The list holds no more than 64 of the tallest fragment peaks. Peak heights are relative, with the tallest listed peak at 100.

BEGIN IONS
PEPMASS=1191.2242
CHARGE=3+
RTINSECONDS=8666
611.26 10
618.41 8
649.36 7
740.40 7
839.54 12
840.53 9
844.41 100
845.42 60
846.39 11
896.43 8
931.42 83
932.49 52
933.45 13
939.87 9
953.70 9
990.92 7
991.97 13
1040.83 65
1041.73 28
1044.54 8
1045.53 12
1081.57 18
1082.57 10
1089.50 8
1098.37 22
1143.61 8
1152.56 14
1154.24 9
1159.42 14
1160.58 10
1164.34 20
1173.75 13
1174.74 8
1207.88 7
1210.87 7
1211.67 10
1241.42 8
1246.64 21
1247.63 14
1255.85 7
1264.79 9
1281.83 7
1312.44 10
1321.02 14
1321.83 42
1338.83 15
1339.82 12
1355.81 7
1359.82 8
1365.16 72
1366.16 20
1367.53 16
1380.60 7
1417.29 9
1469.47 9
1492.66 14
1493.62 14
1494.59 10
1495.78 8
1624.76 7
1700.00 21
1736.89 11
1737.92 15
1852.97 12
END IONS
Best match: [Acetyl]-AAVVEVEVGGGAAGERELDEVDMSDLSPEEQWR
ID confidence: near certain, 99%
Other candidates: none
Formula: C150H235N41O58S
Mass error: +2.4 ppm
Bond coverage: 17 of 32
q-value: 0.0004
From protein: E3 ubiquitin ligase RNF121 (RNF121, Q9H920)
Neutral mass: 3570.651 Da
Stretches of unproven order: A1-V6, G14-L18, D19-E20, P28-E29, E30-R33
Ions assigned: 618.41 -> y4, 844.41 -> y6, 931.42 -> y7, 1044.54 -> y8, 1159.42 -> y9, 1246.64 -> y10, 1492.66 -> y12, 1210.87 -> y20^2, 1281.83 -> y22^2, 1338.83 -> y24^2, 1367.53 -> y25^2, 611.26 -> b6, 740.40 -> b7, 839.54 -> b8, 896.43 -> b9, 1081.57 -> b12, 1152.56 -> b13, 1736.89 -> b18, 990.92 -> b20^2, 1040.83 -> b21^2, 1098.37 -> b22^2, 1264.79 -> b25^2, 1321.02 -> b26^2, 1355.81 -> b27-H2O^2, 845.42 -> y6+i, 932.49 -> y7+i, 1082.57 -> b12+i, 1160.58 -> y9+i, 1247.63 -> y10+i, 1493.62 -> y12+i, 1737.92 -> b18+i

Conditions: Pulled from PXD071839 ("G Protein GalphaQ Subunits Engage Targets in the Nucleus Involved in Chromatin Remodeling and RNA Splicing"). In terms of species, the sample is from Homo sapiens. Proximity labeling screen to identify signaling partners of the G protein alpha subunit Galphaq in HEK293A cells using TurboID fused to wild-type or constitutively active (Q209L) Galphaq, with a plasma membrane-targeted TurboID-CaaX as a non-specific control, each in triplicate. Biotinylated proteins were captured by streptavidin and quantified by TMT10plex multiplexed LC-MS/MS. The sample: strain: HEK293A; material: cells; extract: streptavidin pulldown of biotinylated proteins; multiplexed conditions: Galphaq(Q209L)-TurboID, Galphaq(wild type)-TurboID, TurboID-CaaX control. Digestion protease: trypsin. Instrument: Orbitrap Fusion (fragmentation by CID). Expect fragment mass errors of up to 0.5 m/z.